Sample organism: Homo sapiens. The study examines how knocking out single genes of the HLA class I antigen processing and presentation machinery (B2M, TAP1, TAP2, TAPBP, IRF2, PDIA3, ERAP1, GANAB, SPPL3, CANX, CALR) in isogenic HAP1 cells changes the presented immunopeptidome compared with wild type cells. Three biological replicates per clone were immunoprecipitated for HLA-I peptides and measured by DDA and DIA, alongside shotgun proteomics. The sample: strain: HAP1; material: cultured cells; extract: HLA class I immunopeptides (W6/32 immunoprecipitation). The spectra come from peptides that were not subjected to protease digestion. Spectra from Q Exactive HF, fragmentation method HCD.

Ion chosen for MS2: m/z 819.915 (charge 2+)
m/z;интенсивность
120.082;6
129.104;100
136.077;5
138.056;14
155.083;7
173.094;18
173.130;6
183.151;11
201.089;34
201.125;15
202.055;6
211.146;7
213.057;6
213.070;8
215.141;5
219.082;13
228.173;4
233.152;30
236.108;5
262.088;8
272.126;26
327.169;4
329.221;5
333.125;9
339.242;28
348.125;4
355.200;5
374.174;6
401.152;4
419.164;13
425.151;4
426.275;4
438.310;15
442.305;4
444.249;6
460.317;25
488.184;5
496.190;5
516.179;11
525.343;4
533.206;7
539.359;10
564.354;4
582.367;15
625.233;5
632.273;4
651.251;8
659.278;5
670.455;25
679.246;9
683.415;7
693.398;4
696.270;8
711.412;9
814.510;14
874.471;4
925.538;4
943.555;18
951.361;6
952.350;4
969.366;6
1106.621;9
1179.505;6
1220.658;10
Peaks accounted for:
201.089 → b2
233.152 → y2
339.242 → int. PIK
272.126 → b3
460.317 → y4
670.455 → y6
943.555 → y9
173.094 → a2
438.310 → int. PIKV
201.125 → int. VT
814.510 → y8
219.082 → int. AM(ox)
419.164 → b4
183.151 → int. PI-CO
516.179 → b5-NH3
539.359 → int. PIKVT
1220.658 → y11
1106.621 → y10
333.125 → int. AM(ox)N
679.246 → b6-NH3
262.088 → int. M(ox)N
696.270 → b6
211.146 → int. PI
533.206 → b5
951.361 → b9-H2O
1179.505 → b11
969.366 → b9
173.130 → int. VT-CO
496.190 → int. AM(ox)NY
355.200 → int. GSPI
215.141 → y2-H2O
136.077 → immonium Y
329.221 → int. KVT
952.350 → b9-NH3
925.538 → y9-H2O
442.305 → y4-H2O
426.275 → int. SPIK
632.273 → b6-CH4SO
348.125 → int. EAM(ox)
228.173 → int. KV
401.152 → b4-H2O
425.151 → int. M(ox)NY
Call: AEAM(ox)NYEGSPIKVTL
Probability correct: 99%
Other candidates: n/a
Calculated monoisotopic mass: 1637.7971 Da
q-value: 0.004
From protein: Nucleophosmin (NPM1, P06748)
Location: 62-76
Order taken from the database: A1-E2, G8-S9, P10-I11, K12-V13, T14-L15